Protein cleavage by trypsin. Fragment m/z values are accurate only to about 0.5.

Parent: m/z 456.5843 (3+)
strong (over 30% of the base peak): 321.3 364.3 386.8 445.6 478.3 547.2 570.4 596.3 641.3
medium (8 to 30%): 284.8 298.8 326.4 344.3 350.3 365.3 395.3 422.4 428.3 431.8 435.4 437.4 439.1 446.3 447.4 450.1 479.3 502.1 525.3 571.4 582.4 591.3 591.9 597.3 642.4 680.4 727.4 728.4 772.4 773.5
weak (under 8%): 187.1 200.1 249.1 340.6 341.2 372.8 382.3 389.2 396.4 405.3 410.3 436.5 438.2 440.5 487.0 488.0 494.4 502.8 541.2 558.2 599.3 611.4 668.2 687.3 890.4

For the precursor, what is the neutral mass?
It comes to 1366.731 Da, via (m/z − 1.00728) × 3.

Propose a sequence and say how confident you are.
GEKPLAMYIFAK
Match probability: 0.99

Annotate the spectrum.
b2	187.1
y2-18	200.1
b6^2	298.8
y5^2	321.3
b7^2	364.3
y6^2	386.8
y7^2	422.4
b8^2	445.6
y4	478.3
y4 iso1	479.3
b5	525.3
y10^2	591.3
b6	596.3
b6 iso1	597.3
b11^2	611.4
y5	641.3
y5 iso1	642.4
b7	727.4
b7 iso1	728.4
y6	772.4
y6 iso1	773.5
b8	890.4

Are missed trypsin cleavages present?
Count: 0.